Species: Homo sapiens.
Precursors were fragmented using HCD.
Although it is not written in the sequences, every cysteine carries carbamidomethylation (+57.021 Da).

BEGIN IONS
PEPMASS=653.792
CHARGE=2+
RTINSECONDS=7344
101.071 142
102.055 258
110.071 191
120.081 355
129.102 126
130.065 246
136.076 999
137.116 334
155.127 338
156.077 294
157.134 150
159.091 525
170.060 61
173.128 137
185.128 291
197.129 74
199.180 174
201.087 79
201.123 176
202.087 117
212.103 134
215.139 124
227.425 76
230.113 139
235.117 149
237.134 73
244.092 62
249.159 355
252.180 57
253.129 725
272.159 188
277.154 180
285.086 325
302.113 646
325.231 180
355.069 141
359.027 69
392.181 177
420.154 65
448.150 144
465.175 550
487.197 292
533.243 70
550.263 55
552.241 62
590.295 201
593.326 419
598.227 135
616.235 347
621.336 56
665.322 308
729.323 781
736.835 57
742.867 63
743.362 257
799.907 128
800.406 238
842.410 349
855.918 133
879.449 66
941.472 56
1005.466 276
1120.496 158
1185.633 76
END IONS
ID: WDYILESM(+15.99)PH [secure, 99%]
Modifications: oxidation on M8
Formula: C60H83N13O18S
Calculated mass: 1305.5700 Da
From protein: Transmembrane 9 superfamily member 2 (TM9SF2, Q99805)
Location: 287-296
Precursor neutral mass: 1305.569 Da
Residues the ladder does not order: S7-M8
Matched peaks: 156.08 y1 | 253.13 y2 | 487.20 y4 | 616.24 y5 | 729.32 y6 | 842.41 y7 | 1005.47 y8 | 1120.50 y9 | 302.11 b2 | 465.18 b3 | 235.12 y2-H2O | 552.24 y5-CH4SO | 598.23 y5-H2O | 665.32 y6-CH4SO | 941.47 y8-CH4SO | 249.16 int. YI-CO | 277.15 int. YI | 392.18 int. DYI | 102.06 imm E | 110.07 imm H | 136.08 imm Y | 159.09 imm W